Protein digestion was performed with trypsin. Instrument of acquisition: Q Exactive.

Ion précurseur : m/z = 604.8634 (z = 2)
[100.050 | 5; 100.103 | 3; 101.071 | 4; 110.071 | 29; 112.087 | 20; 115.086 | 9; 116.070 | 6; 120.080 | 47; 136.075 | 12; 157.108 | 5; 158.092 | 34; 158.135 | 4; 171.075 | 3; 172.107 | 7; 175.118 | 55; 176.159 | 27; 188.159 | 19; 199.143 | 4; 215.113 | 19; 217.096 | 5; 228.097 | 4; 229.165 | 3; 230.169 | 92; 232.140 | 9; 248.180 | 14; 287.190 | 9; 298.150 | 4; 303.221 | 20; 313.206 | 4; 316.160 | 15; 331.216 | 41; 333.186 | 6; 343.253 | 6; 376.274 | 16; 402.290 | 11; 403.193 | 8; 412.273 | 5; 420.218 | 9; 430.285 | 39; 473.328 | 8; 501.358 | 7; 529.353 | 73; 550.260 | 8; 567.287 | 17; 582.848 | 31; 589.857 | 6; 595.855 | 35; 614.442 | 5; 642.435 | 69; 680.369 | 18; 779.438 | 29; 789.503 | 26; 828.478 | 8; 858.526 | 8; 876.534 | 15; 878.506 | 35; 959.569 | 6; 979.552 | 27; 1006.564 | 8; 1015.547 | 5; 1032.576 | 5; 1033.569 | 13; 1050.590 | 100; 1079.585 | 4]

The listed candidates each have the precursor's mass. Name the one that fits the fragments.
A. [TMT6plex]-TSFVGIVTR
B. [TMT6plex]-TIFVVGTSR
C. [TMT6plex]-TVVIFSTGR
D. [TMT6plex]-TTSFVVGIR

C, that is, [TMT6plex]-TVVIFSTGR. The matched b and y ions number 3 for A, 5 for B, 14 for C and 3 for D.

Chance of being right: 0.99
Assignments:
175.118	y1
232.140	y2
333.186	y3
420.218	y4
567.287	y5
680.369	y6
779.438	y7
878.506	y8
331.216	b1
430.285	b2
529.353	b3
642.435	b4
789.503	b5
876.534	b6
157.108	y1-H2O
158.092	y1-NH3
215.113	y2-NH3
316.160	y3-NH3
403.193	y4-NH3
550.260	y5-NH3
412.273	b2-H2O
858.526	b6-H2O
959.569	b7-H2O
303.221	a1
402.290	a2
501.358	a3
614.442	a4
595.855	p-H2O(2+)
199.143	internal VV
112.087	imm. R-NH3
120.080	imm. F
230.169	tag ion